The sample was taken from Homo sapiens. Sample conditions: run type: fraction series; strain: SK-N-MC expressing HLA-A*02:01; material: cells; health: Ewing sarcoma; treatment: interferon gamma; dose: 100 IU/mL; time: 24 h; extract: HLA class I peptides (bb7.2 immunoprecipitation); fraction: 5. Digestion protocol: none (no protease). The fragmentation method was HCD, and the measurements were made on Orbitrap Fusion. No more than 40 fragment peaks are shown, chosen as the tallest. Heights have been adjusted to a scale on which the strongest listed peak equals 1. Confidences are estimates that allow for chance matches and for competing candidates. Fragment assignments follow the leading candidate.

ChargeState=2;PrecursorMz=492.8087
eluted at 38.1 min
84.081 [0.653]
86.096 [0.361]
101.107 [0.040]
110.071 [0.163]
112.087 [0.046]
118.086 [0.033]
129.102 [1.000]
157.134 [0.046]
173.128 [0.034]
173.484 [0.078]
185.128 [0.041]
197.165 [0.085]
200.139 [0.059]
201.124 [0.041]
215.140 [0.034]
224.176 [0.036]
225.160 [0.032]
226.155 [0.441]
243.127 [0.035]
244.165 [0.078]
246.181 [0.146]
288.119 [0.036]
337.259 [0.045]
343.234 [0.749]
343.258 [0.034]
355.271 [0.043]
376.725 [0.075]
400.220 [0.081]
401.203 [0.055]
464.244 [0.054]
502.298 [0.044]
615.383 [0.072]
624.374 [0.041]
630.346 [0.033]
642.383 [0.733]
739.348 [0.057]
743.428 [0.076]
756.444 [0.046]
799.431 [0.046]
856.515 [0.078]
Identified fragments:
118.086 y1
246.181 y2
343.234 y3
630.346 y6
743.428 y7
856.515 y8
355.271 b3
642.383 b6
224.176 b2-H2O
225.160 b2-NH3
337.259 b3-H2O
624.374 b6-H2O
101.107 a1
215.140 internal LT
226.155 internal PK
288.119 internal TAD
401.203 internal LTAD
84.081 Imm-K-NH3
86.096 Imm-L/I
Sequence: KLLTADPKV (secure)
Modifications: none
Chemical formula: C45H81N11O13
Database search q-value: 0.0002
Protein: Succinate--CoA ligase [GDP-forming] subunit beta, mitochondrial (SUCLG2, Q96I99)
Measured neutral mass: 983.603 Da